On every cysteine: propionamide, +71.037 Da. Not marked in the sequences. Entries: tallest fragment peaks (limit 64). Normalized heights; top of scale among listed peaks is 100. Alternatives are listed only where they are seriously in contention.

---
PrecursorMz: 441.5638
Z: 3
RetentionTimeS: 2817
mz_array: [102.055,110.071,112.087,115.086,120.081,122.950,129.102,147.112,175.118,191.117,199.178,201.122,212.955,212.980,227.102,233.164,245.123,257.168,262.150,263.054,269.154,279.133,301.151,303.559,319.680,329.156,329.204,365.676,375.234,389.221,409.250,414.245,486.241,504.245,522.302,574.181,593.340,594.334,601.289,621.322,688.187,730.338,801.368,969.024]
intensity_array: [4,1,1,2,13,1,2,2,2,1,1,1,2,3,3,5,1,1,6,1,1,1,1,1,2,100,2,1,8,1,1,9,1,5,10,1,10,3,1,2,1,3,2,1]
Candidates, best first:
#1 M(ox)KIDPEAFISR, 99%
Formula: C58H95N15O18S
Calculated mass: 1321.6700 Da
Share of listed intensity explained: 31%
Backbone bonds with an ion: 8 of 10
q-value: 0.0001
Protein's organism: Bos taurus
Neutral mass: 1321.670 Da
Order taken from the database: M1-I3
What each peak is:
y1 +R: 175.118
y2 +S: 262.150
y3 +I: 375.234
y4 +F: 522.302
y5 +A: 593.340
b3 +M(ox)KI: 389.221
b4 +D: 504.245
b5++ +P: 301.151
b6 +E: 730.338
b6++: 365.676
b7 +A: 801.368
y2-NH3: 245.123
b4-H2O: 486.241
immonium E: 102.055
immonium R-NH3: 112.087
immonium F: 120.081

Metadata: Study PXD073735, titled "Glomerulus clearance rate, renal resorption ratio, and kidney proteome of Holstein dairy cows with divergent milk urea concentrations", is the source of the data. The sample originates from Bos taurus. enzyme=trypsin. The mass spectrometer used for acquisition was Q Exactive HF.